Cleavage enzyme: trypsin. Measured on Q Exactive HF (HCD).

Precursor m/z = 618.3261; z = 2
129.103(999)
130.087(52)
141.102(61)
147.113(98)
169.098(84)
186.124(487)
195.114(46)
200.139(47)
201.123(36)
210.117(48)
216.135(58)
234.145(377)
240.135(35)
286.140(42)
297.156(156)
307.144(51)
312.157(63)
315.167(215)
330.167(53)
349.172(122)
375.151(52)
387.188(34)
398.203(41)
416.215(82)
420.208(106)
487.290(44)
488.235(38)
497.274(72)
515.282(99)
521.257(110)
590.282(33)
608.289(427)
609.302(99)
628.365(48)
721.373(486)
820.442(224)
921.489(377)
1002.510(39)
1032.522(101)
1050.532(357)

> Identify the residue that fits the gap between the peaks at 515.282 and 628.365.
It works out to 113.083, which fits leucine or isoleucine (L/I) (residue mass 113.084).

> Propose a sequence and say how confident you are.
GKETVISTADSK
Assignment confidence: 99%

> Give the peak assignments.
y1-H2O	129.103
b2	186.124
y7	721.373
y6	608.289
y2	234.145
y9	921.489
y10	1050.532
y8	820.442
b3	315.167
b3-H2O	297.156
y3	349.172
y5	521.257
y4	420.208
y10-H2O	1032.522
b5	515.282
y1	147.113
b2-NH3	169.098
b4	416.215
b5-H2O	497.274
int. ETV-H2O	312.157
y2-H2O	216.135
int. ETV	330.167
int. STAD	375.151
y1-NH3	130.087
b6	628.365
a5	487.290
b4-H2O	398.203
b10	1002.510
int. TV	201.123
y6-H2O	590.282